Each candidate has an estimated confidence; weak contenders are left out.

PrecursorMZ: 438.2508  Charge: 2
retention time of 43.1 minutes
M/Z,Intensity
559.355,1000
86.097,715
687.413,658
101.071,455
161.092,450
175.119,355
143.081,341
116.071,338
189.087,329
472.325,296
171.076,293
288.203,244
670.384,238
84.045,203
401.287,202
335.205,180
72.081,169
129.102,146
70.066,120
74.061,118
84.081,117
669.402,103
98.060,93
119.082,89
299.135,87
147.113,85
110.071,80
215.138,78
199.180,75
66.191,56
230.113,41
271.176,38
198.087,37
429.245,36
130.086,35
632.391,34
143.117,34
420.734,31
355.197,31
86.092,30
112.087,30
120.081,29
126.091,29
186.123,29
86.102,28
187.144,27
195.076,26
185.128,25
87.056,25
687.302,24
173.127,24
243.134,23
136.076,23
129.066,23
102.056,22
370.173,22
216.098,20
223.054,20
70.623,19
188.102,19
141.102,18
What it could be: {"STQSALLR": "99%"}
Elemental formula: C36H66N12O13
Theoretical neutral mass: 874.4872 Da
Error: -0.2 ppm
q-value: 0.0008
Measured neutral mass: 874.487 Da
Termini: one end was not made by the enzyme
Peak labels: {"74.06": "immonium T", "84.05": "immonium Q-17", "86.10": "immonium L/I", "101.07": "immonium Q", "112.09": "immonium R-17", "161.09": "a2", "171.08": "b2-18", "175.12": "y1", "185.13": "int AL", "188.10": "int QS-28", "189.09": "b2", "198.09": "int QS-18", "216.10": "int QS", "230.11": "int TQ", "271.18": "y2-17", "288.20": "y2", "299.14": "b3-18", "335.21": "y6-18^2", "401.29": "y3", "429.25": "precursor-18^2", "472.33": "y4", "559.36": "y5", "669.40": "y6-18", "670.38": "y6-17", "687.41": "y6"}

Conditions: Peptides were generated by digestion with trypsin. Measurements were performed with Q Exactive Plus as the instrument.